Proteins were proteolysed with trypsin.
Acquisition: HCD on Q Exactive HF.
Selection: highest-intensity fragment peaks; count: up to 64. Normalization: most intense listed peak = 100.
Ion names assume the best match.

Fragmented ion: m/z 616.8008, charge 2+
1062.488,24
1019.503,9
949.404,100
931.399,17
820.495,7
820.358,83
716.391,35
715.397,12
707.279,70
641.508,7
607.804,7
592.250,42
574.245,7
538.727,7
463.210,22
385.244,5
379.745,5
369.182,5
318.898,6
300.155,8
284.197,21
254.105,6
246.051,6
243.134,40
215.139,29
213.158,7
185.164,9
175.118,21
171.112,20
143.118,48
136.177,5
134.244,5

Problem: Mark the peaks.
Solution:
- 143.118: a2
- 171.112: b2
- 175.118: y1
- 215.139: internal IE-CO
- 243.134: internal IE
- 284.197: b3
- 463.210: y3
- 574.245: y4-H2O
- 592.250: y4
- 607.804: precursor-H2O++
- 707.279: y5
- 820.358: y6
- 931.399: y7-H2O
- 949.404: y7
- 1062.488: y8

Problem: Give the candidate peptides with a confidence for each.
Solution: GIIEIDEQC[Carbamidomethyl]R (very strong)

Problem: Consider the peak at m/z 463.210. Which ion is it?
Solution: The signal at m/z 463.210 corresponds to y3, namely the last 3 residues (QCR), charge 1+.

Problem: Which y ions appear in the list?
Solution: y1, y3, y4, y5, y6, y7 and y8.

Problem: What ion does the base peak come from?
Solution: m/z 949.404 represents y7, namely the last 7 residues (EIDEQCR), charge 1+.